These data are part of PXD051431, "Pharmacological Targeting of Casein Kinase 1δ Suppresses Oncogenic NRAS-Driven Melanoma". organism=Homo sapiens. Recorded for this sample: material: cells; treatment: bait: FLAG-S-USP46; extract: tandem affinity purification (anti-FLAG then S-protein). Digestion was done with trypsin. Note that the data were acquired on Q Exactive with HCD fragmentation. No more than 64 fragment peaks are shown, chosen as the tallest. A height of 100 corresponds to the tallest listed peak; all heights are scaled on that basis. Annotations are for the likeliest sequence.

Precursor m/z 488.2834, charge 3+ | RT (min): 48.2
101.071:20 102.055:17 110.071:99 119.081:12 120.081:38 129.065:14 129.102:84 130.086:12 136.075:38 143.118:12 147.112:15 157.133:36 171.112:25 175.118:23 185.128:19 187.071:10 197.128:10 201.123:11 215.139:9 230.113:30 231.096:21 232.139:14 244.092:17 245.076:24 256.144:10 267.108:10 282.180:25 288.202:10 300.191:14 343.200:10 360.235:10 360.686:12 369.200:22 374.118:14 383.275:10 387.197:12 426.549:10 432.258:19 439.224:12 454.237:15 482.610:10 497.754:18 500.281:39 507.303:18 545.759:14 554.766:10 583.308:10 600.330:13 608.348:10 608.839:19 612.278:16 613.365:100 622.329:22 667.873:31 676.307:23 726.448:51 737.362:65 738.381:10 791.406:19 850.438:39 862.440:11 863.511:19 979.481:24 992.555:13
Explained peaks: 231.096 (y2), 387.197 (y3), 500.281 (y4), 613.365 (y5), 726.448 (y6), 863.511 (y7), 432.258 (y7 2+), 992.555 (y8), 667.873 (y11 2+), 600.330 (b5), 369.200 (b6 2+), 608.348 (y10-H2O 2+), 608.839 (y10-NH3 2+), 583.308 (b5-NH3), 360.686 (b6-NH3 2+), 482.610 (p-NH3 3+), 383.275 (internal LLR), 101.071 (immonium Q), 102.055 (immonium E), 110.071 (immonium H)
Candidate: KTQLEHILLRPD
How sure: 99%
PTMs: none
Chemical formula: C65H111N19O19
Explained intensity: 38%
Measured neutral mass: 1461.828 Da
Peptide ends: one end was not made by the enzyme
Stretches of unproven order: T2-L4, P11-D12